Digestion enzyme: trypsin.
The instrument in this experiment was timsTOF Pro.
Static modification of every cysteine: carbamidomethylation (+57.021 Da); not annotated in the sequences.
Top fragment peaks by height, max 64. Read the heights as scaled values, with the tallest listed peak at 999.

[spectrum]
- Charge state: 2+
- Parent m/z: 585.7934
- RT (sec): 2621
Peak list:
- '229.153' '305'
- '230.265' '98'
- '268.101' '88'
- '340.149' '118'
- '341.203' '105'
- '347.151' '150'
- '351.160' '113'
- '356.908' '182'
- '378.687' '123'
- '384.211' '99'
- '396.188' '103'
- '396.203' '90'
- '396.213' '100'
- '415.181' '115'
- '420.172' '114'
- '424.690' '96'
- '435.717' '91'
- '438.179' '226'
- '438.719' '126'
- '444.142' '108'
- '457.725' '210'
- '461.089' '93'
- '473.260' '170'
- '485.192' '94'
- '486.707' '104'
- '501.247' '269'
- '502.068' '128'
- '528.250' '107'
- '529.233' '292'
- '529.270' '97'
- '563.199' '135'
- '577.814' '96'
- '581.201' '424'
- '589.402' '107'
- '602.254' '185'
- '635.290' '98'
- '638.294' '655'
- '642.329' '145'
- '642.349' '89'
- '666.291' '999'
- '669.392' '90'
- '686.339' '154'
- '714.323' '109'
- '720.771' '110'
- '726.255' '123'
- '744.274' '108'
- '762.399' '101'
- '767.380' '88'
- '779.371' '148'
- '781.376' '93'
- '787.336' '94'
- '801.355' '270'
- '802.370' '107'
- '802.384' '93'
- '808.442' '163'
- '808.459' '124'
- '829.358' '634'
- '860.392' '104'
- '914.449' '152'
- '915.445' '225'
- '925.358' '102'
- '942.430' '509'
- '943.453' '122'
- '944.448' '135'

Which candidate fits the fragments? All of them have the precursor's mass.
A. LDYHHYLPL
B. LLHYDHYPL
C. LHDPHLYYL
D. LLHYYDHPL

Answer: A
Tally of matched b and y ions: 7 for A, 5 for B, 1 for C and 2 for D.

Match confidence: very likely, 90%
Annotated peaks:
| m/z | ion |
|---|---|
| 229.153 | y2 |
| 642.349 | y5 |
| 529.233 | b4 |
| 666.291 | b5 |
| 829.358 | b6 |
| 415.181 | b6 2+ |
| 942.430 | b7 |
| 638.294 | a5 |
| 801.355 | a6 |
| 438.179 | int(YHH) |